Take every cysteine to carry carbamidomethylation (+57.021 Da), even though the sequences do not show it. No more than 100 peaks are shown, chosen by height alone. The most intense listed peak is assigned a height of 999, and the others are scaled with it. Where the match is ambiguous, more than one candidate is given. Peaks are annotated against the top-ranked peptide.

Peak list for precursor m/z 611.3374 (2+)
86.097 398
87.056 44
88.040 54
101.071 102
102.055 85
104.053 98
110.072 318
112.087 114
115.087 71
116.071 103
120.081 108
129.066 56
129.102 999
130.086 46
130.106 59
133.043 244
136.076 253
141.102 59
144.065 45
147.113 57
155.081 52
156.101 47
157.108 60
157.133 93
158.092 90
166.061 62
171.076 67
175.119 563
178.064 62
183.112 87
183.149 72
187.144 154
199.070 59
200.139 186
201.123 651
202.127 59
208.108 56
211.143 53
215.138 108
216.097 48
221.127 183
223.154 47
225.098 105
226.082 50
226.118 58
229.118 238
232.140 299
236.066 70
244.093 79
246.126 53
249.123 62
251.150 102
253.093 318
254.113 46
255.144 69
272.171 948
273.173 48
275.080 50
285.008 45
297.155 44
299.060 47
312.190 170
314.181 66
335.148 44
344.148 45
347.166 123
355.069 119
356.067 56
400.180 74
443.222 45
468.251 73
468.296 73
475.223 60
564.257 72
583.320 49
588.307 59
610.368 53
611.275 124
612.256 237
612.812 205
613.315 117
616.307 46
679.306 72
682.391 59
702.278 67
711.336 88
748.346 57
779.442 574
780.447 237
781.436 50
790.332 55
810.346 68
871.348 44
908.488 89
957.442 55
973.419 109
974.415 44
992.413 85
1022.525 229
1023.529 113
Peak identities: 87.056 (Imm-N); 88.040 (Imm-D); 102.055 (Imm-E); 112.087 (Imm-R-17); 183.112 (b2-17); 200.139 (b2); 215.138 (y2); 297.155 (b3-17); 312.190 (y3); 314.181 (b3); 443.222 (b4); 468.296 (y4); 583.320 (y5); 682.391 (y6); 779.442 (y7); 780.447 (y7 13C); 908.488 (y8); 1022.525 (y9); 1023.529 (y9 13C)
Best match: AKNEPVDRPPV [highly likely]
Modifications: none
Explained intensity: 19%
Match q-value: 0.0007
Protein: Prolow-density lipoprotein receptor-related protein 1 (LRP1, Q07954)
Protein's organism: Homo sapiens
Observed mass: 1220.660 Da
Specificity: one end was not made by the enzyme

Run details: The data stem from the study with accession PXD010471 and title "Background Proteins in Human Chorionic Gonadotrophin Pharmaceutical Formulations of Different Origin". Source organism: Homo sapiens. Cleavage enzyme: trypsin. Instrument: Q Exactive, HCD.